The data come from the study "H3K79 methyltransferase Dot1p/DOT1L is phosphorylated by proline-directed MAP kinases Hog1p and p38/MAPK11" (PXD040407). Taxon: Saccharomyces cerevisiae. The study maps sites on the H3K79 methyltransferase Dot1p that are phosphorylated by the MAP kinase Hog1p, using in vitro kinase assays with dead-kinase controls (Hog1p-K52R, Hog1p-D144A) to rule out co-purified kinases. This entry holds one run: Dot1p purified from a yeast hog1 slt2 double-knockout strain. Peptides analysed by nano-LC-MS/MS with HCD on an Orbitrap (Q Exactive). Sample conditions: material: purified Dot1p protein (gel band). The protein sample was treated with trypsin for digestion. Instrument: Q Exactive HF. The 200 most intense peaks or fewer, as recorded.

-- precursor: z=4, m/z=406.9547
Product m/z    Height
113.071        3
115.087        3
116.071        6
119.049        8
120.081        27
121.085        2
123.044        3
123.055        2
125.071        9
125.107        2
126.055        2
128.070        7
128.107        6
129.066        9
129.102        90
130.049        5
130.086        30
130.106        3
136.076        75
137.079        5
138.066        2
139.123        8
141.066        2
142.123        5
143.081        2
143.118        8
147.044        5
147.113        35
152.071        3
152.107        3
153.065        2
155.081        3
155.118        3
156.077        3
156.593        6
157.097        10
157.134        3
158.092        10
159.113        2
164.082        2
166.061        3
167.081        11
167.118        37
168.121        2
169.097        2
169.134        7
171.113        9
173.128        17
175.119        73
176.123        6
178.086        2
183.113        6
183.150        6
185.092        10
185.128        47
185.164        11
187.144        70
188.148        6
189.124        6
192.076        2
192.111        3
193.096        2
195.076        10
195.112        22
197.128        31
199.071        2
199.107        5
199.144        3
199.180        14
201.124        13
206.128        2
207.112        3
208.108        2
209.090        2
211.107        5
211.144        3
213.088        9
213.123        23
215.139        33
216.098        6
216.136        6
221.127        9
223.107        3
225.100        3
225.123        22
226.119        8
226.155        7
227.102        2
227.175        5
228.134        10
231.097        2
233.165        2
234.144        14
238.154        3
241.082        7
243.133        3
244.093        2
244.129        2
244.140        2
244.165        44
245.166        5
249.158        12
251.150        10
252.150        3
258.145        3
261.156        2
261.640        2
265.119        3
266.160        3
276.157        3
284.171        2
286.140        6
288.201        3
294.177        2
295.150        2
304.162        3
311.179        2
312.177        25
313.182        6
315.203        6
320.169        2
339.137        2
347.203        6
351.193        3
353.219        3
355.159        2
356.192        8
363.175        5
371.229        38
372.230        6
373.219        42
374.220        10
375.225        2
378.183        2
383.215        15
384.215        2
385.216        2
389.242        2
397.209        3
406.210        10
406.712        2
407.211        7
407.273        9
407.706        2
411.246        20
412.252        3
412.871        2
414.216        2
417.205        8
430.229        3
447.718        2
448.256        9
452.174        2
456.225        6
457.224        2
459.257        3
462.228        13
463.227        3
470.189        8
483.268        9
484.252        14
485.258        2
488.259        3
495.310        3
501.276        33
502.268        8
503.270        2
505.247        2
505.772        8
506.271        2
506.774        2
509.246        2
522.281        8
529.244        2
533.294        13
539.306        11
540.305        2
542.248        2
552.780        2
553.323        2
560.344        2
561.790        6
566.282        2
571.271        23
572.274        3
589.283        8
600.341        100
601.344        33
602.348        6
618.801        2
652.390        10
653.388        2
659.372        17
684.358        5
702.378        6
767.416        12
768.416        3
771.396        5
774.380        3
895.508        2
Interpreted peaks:
156.593: y2²⁺
158.092: y1-NH3
175.119: y1
176.123: y1 M+1
206.128: y3²⁺
231.097: a2
241.082: b2-H2O
261.640: y4-NH3²⁺
295.150: y2-NH3
312.177: y2
313.182: y2 M+1
411.246: y3
412.252: y3 M+1
448.256: y7²⁺
505.772: y8²⁺
506.271: y8²⁺ M+1
506.774: y8²⁺ M+2
522.281: y4-NH3
539.306: y4
540.305: y4 M+1
618.801: y10-NH3²⁺
652.390: y5
653.388: y5 M+1
767.416: y6
768.416: y6 M+1
895.508: y7
Call: EEINEDKDLQVHR
Confidence: 0.90
Modified residues: none | Formula: C67H109N21O26 | Calculated monoisotopic mass: 1623.7853 Da | Neutral mass: 1623.790 Da